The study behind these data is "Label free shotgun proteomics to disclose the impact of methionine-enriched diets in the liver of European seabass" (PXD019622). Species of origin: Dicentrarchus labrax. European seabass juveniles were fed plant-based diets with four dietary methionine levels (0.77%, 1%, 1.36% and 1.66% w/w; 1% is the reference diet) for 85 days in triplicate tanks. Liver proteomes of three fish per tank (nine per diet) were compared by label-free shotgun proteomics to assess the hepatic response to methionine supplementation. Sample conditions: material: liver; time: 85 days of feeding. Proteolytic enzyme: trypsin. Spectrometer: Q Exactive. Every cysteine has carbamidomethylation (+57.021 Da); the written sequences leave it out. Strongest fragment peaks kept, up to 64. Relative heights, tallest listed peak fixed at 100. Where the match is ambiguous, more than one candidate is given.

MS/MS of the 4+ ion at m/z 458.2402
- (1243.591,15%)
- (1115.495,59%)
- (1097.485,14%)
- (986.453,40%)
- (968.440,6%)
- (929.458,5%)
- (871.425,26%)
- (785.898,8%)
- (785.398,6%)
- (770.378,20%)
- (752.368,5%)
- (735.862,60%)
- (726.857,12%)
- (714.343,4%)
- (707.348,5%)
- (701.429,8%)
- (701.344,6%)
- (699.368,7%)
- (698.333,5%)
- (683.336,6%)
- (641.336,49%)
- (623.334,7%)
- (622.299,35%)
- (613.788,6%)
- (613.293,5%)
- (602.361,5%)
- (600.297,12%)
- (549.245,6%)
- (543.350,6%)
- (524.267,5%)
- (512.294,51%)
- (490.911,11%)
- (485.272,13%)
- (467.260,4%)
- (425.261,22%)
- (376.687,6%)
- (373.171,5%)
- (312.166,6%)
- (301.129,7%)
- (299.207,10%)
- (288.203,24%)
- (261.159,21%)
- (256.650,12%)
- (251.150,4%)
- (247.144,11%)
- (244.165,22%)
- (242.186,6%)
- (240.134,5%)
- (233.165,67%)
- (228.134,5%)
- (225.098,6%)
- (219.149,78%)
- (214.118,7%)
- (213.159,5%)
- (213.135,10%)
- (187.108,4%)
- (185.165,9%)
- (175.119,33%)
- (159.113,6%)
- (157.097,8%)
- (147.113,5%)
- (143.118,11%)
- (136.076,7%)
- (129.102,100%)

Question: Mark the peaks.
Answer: internal VG-28 = 129.102; internal VG = 157.097; y1 = 175.119; y3^2 = 213.135; internal VGG = 214.118; internal FV-28 = 219.149; internal SH = 225.098; internal GGI = 228.134; a2 = 233.165; internal IK = 242.186; internal FV = 247.144; internal HL = 251.150; y4^2 = 256.650; b2 = 261.159; y2 = 288.203; internal GIK = 299.207; y5-18^2 = 312.166; internal KED = 373.171; y6-18^2 = 376.687; y3 = 425.261; y13^3 = 490.911; y4 = 512.294; y9-18^2 = 549.245; y10-18^2 = 613.293; y10-17^2 = 613.788; y10^2 = 622.299; y5 = 641.336; y12^2 = 707.348; y13-18^2 = 726.857; y13^2 = 735.862; y6-18 = 752.368; y6 = 770.378; y14^2 = 785.398; y14^2+i = 785.898; y7 = 871.425; y8-18 = 968.440; y8 = 986.453; y9-18 = 1097.485; y9 = 1115.495; y10 = 1243.591

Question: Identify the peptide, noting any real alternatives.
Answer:
  IFVGGIKEDTEESHLR (prob. 0.99)

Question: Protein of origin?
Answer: RRM domain-containing protein (hnrnpa1b, A0A8C4GFK1), residues 106 to 121.

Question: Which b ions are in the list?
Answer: b2.